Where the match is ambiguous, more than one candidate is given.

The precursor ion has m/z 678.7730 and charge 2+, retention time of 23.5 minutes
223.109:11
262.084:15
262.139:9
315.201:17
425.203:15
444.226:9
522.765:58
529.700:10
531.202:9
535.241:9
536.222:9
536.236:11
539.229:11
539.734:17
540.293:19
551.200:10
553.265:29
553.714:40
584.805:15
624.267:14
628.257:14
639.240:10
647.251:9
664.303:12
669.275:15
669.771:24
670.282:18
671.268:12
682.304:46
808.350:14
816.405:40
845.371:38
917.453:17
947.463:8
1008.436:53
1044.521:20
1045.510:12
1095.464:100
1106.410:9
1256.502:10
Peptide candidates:
1. TC(+57.02)SYYEQYDK	firm
Modifications: carbamidomethylation on C2 | Intensity explained: 47% | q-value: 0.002 | Neutral mass: 1355.531 Da | Residues whose order the peaks leave open: D9-K10
Matched peaks: 1095.464: y8; 1008.436: y7; 682.304: y5; 845.371: y6; 553.265: y4; 669.771: p-18^2; 262.084: b2; 425.203: y3; 628.257: y9^2; 664.303: y5-18; 539.229: y8-18^2; 536.236: y4-17; 262.139: y2; 535.241: y4-18

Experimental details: Species of origin: Adineta vaga. Sample conditions: material: whole animal soluble protein extract. The protease used was trypsin. The instrument in this experiment was timsTOF Pro.